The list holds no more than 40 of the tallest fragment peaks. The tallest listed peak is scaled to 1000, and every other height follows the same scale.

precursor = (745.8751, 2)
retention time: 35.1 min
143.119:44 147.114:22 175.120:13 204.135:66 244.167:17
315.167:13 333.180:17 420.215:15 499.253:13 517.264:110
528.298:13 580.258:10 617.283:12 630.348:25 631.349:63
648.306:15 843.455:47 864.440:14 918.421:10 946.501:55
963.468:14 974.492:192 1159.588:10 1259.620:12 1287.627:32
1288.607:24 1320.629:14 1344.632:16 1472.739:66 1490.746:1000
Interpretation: (cam)-ISNRPAFMPSEGK, tentative; else (cam)-LSNRPAFMPSEGK, tentative
Leucine and isoleucine cannot be told apart here.
Marked peaks under the best match: [(147.114, "y1"), (204.135, "y2"), (333.180, "y3"), (420.215, "y4"), (517.264, "y5"), (648.306, "y6"), (963.468, "y9"), (1320.629, "y12"), (528.298, "b4"), (843.455, "b7"), (974.492, "b8"), (1287.627, "b11"), (1344.632, "b12"), (315.167, "y3-H2O"), (499.253, "y5-H2O"), (143.119, "a1"), (946.501, "a8"), (1259.620, "a11"), (1490.746, "precursor")]

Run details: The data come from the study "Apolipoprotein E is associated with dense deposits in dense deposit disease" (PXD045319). organism=Homo sapiens. The sample: material: laser-microdissected glomeruli (FFPE kidney biopsy); clinical group: C3 glomerulonephritis. Proteins were proteolysed with trypsin.